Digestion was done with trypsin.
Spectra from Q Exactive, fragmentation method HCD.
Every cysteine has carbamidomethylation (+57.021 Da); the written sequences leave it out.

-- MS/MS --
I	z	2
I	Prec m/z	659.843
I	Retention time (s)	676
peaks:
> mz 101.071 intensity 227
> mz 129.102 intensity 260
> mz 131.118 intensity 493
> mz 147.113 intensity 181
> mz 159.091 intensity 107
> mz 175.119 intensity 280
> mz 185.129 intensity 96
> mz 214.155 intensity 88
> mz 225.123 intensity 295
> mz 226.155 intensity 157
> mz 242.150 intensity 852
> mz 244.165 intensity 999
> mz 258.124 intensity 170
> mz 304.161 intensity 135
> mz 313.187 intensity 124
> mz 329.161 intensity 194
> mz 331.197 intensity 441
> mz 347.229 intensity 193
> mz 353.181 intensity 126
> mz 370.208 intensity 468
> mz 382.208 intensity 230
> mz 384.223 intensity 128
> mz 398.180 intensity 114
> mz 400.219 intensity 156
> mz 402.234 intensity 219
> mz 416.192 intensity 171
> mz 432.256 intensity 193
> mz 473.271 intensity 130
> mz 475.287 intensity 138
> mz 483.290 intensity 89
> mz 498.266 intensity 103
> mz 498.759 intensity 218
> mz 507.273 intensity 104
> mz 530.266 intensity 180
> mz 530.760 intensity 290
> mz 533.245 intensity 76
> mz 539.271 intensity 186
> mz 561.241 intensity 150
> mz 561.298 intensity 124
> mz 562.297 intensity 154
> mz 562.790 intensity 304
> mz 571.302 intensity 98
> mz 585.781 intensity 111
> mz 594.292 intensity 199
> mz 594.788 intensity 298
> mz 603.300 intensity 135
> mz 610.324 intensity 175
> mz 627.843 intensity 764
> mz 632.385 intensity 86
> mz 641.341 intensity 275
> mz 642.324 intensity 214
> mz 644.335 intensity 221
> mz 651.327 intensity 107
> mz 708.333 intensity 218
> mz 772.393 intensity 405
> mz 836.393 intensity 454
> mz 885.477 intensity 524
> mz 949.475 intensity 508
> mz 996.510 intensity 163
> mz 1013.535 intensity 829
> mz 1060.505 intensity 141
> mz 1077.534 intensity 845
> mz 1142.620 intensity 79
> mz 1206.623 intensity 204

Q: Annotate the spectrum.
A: [(175.119, "y1 +R"), (304.161, "y2 +E"), (432.256, "y3 +K"), (561.298, "y4 +E"), (708.333, "y5 +M(ox)"), (836.393, "y6 +Q"), (949.475, "y7 +L"), (1077.534, "y8 +Q"), (539.271, "y8^2"), (603.300, "y9^2 +Q"), (242.150, "b2 +LQ"), (370.208, "b3 +Q"), (483.290, "b4 +L"), (644.335, "y5-CH4SO"), (772.393, "y6-CH4SO"), (885.477, "y7-CH4SO"), (1013.535, "y8-CH4SO"), (1060.505, "y8-NH3"), (507.273, "y8-CH4SO^2"), (530.266, "y8-H2O^2"), (530.760, "y8-NH3^2"), (571.302, "y9-CH4SO^2"), (594.292, "y9-H2O^2"), (594.788, "y9-NH3^2"), (225.123, "b2-NH3"), (353.181, "b3-NH3"), (214.155, "a2"), (627.843, "precursor-CH4SO^2"), (651.327, "precursor-NH3^2"), (498.266, "internal QQLQ"), (101.071, "Q immonium")]

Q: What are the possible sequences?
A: LQQLQM(ox)EKER
Confidence: confident